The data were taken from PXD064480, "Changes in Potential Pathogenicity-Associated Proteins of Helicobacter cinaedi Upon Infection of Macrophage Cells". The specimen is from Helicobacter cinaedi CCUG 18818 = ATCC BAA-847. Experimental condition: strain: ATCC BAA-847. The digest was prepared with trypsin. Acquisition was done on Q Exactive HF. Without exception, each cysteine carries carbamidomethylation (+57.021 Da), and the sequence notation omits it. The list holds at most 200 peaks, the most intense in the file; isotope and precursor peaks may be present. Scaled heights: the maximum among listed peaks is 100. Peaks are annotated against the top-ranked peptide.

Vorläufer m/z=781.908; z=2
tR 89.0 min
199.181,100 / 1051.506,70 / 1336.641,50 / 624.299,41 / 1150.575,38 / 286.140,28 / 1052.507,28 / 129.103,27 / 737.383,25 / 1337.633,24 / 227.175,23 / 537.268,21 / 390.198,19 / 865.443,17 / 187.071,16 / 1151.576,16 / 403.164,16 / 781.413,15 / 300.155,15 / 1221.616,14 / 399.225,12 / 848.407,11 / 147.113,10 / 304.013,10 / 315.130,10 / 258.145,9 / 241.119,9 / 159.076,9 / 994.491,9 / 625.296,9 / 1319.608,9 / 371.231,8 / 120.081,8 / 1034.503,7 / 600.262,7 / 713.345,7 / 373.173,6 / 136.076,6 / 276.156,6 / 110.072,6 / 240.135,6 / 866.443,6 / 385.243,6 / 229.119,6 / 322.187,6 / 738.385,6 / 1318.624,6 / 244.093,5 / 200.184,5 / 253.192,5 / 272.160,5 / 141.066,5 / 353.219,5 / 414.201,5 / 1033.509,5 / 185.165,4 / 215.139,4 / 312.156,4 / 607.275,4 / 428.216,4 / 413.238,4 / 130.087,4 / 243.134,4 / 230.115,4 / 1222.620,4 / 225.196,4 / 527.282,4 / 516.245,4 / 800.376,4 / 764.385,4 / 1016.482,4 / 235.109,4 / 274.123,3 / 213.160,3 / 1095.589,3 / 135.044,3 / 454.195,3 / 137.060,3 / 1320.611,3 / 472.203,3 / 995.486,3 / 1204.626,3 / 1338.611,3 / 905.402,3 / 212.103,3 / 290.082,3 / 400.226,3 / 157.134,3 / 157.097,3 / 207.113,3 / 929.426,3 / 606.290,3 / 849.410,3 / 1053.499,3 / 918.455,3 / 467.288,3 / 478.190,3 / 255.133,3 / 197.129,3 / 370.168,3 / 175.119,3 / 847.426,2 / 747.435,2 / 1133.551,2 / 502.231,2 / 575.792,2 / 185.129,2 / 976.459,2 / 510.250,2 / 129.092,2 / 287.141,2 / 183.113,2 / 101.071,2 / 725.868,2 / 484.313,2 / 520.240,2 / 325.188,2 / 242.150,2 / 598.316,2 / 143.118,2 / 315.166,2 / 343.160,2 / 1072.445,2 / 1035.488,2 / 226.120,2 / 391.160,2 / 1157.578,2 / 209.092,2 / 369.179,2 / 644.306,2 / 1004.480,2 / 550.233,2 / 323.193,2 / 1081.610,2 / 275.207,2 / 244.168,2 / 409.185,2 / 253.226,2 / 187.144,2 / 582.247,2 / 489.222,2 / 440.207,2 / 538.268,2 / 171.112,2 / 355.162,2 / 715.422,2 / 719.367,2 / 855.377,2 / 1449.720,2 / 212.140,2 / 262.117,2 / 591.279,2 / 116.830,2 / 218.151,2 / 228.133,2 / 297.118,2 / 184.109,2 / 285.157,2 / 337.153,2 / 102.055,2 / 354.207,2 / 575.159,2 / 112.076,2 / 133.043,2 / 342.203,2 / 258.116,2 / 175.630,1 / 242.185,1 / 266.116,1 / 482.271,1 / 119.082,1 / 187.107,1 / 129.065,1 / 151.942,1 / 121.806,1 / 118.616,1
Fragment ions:
y1+ +K	147.113
y2+ +E	276.156
y3+ +N	390.198
y4+ +F	537.268
y5+ +S	624.299
y6+ +L	737.383
y7+ +Q	865.443
y8+ +E	994.491
y9+ +G	1051.506
y10+ +V	1150.575
y10++	575.792
y11+ +A	1221.616
y12+ +N[Deamidated]	1336.641
y13+ +I	1449.720
b2+ +II	227.175
b3+ +N[Deamidated]	342.203
b4+ +A	413.238
y1-H2O+	129.103
y1-NH3+	130.087
y2-H2O+	258.145
y3-NH3+	373.173
y4-NH3+	520.240
y5-H2O+	606.290
y5-NH3+	607.275
y6-H2O+	719.367
y7-H2O+	847.426
y10-NH3+	1133.551
y12-H2O+	1318.624
y12-NH3+	1319.608
a2+	199.181
a4+	385.243
int. AV-CO	143.118
int. VG	157.097
int. N[Deamidated]A-CO	159.076
int. AV	171.112
int. N[Deamidated]A	187.071
int. SF-CO	207.113
int. AVG	228.133
int. IN[Deamidated]	229.119
int. SF	235.109
int. QL	242.150
int. NE	244.093
int. FN	262.117
int. N[Deamidated]AV	286.140
int. GEQ-H2O	297.118
int. IN[Deamidated]A	300.155
int. GEQ	315.130
int. N[Deamidated]AVG	343.160
int. FNE	391.160
int. IN[Deamidated]AV	399.225
int. VGEQ	414.201
int. GEQL	428.216
int. SFNE	478.190
Q immonium	101.071
E immonium	102.055
F immonium	120.081
a2+ iso1	200.184
int. N[Deamidated]AV iso1	287.141
int. IN[Deamidated]AV iso1	400.226
y4+ iso1	538.268
y6+ iso1	738.385
y7+ iso1	866.443
y8+ iso1	995.486
y9+ iso1	1052.507
y10+ iso1	1151.576
y11+ iso1	1222.620
y12-NH3+ iso1	1320.611
y12+ iso1	1337.633
Top candidate: IIN[Deamidated]AVGEQLSFNEK
Chance of being right: 0.99
Theoretical neutral mass: 1561.7988 Da
Share of listed intensity explained: 69%
Backbone bonds with an ion: 13 of 13
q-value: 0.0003
From protein: Beta-ketoacyl-[acyl-carrier-protein] synthase III (fabH, A0AAI8QI15)
Precursor neutral mass: 1561.801 Da